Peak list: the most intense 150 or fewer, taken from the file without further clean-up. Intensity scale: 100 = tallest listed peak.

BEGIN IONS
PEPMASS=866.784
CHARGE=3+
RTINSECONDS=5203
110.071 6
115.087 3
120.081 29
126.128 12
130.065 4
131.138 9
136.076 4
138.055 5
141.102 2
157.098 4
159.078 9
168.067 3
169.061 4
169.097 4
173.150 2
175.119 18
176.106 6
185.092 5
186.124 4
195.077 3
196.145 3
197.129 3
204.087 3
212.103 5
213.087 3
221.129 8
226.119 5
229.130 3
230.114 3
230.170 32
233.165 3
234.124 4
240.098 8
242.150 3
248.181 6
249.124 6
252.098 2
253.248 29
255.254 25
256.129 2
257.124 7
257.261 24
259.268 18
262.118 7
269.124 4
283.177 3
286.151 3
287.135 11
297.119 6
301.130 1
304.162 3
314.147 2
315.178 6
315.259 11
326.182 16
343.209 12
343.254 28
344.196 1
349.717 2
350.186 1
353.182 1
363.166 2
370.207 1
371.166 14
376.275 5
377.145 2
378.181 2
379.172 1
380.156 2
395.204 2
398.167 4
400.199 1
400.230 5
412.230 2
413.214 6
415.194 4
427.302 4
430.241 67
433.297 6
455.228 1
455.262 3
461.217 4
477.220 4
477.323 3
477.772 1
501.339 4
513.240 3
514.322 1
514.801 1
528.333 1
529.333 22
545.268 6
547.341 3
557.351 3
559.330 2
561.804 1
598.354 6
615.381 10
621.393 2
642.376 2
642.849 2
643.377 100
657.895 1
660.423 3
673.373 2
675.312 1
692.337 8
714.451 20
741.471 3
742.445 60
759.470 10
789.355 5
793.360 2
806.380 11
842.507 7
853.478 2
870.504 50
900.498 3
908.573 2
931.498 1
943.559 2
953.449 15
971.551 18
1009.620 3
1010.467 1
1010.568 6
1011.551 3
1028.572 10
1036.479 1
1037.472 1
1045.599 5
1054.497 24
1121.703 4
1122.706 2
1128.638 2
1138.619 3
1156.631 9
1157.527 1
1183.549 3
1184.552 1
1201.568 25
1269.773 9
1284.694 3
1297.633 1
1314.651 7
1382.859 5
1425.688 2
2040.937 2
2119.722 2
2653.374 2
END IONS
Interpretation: [+229.1629]-LWNVQTGQQLFTFNFDSPAR - high
PTMs: a TMT 6/10/11-plex tag on the N-terminus | Elemental formula: C117[13C]4H177N30[15N]O33 | Calculated monoisotopic mass: 2597.3230 Da | Bond coverage: 18 of 19 | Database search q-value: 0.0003 | Source protein: Eukaryotic translation initiation factor 3 subunit I (KIW84_011394, A0A9D5GUM0) | Location: 78-97 | Protein's organism: Pisum sativum | Observed mass: 2597.330 Da
Identified fragments: 643.38 (b(3)); 430.24 (y(4)); 742.45 (b(4)); 870.50 (b(5)); 230.17 (whole tag); 120.08 (immonium F); 343.25 (b(1)); 1201.57 (y(10)); 1054.50 (y(9)); 529.33 (b(2)); 714.45 (a(4)); 175.12 (y(1)); 971.55 (b(6)); 326.18 (y(3)-NH3); 953.45 (y(8)); 343.21 (y(3)); 126.13 (reporter ion); 315.26 (a(1)); 806.38 (y(7)); 287.14 (QTG internal); 1028.57 (b(7)); 615.38 (a(3)); 159.08 (TG internal); 131.14 (reporter ion); 1156.63 (b(8)); 221.13 (FT-CO internal); 692.34 (y(6)); 842.51 (a(5)); 262.12 (FN internal); 1314.65 (y(11)); 257.12 (QQ internal); 545.27 (y(5)); 249.12 (FT internal); 1010.57 (b(7)-H2O); 413.21 (y(4)-NH3); 789.36 (y(7)-NH3); 185.09 (SP internal); 212.10 (QT-H2O internal); 169.10 (PA internal); 157.10 (SP-CO internal); 501.34 (a(2)); 415.19 (QTGQ internal); 234.12 (FN-CO internal); 269.12 (QTG-H2O internal); 1138.62 (b(8)-H2O); 230.11 (QT internal); 229.13 (y(2)-NH3); 1011.55 (b(7)-NH3); 242.15 (QL internal); 1183.55 (y(10)-H2O); 1284.69 (b(9)); 314.15 (GQQ internal); 412.23 (y(4)-H2O); 141.10 (PA-CO internal); 853.48 (b(5)-NH3); 256.13 (SPA internal); 1128.64 (a(8)); 943.56 (a(6)); 377.15 (NFD internal); 1425.69 (y(12)-NH3); 363.17 (TFN internal); 370.21 (QQL internal); 301.13 (WN internal); 1297.63 (y(11)-NH3); 1037.47 (y(9)-NH3); 675.31 (y(6)-NH3); 1184.55 (y(10)-H2O 13C); 400.20 (WNV internal); 1036.48 (y(9)-H2O)

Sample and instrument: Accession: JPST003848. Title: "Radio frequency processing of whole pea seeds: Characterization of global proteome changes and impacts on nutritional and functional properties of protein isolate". The sample was sourced from Lathyrus oleraceus subsp. oleraceus. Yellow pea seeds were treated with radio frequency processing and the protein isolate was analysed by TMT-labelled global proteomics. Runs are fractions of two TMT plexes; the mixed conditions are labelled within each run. Sample conditions: material: seed protein isolate. The digesting enzyme was trypsin. The measurements were made on Q Exactive.